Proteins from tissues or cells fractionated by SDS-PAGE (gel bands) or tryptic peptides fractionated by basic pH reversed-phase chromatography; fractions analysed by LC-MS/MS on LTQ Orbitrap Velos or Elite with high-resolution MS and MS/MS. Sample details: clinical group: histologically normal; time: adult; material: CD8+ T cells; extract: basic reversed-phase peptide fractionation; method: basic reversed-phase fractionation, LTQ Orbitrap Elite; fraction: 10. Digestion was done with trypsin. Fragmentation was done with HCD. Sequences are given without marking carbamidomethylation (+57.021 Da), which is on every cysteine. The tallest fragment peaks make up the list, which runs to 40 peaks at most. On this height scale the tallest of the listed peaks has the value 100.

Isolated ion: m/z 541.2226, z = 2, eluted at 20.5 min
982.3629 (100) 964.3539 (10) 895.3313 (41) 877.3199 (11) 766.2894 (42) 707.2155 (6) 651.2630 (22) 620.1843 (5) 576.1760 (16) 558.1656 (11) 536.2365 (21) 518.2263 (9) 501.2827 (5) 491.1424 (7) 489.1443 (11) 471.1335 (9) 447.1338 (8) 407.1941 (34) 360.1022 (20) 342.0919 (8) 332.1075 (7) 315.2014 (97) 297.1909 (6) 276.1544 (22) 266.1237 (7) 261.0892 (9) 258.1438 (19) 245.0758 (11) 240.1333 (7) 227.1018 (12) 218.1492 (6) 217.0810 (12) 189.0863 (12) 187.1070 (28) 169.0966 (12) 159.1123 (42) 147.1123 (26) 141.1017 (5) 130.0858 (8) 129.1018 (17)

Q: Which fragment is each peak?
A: {"129.1018": "y1-H2O", "130.0858": "y1-NH3", "147.1123": "y1", "159.1123": "a2", "169.0966": "b2-H2O", "187.1070": "b2", "189.0863": "int. SE-CO", "217.0810": "int. SE", "245.0758": "int. ED", "258.1438": "y2-H2O", "261.0892": "int. EM", "276.1544": "y2", "332.1075": "int. SED", "342.0919": "int. EDD-H2O", "360.1022": "int. EDD", "407.1941": "y3", "447.1338": "int. SEDD", "489.1443": "int. EDDE", "491.1424": "int. DDEM", "518.2263": "y4-H2O", "536.2365": "y4", "651.2630": "y5", "766.2894": "y6", "877.3199": "y7-H2O", "895.3313": "y7", "964.3539": "y8-H2O", "982.3629": "y8"}

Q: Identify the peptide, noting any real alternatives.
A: VSEDDEMEK (prob. 99%)

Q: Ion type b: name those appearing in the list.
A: b2.

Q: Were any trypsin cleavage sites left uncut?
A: Zero.

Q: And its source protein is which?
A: Interactor protein for cytohesin exchange factors 1 (IPCEF1, Q8WWN9), residues 307 to 315 (shared; other genes: 1).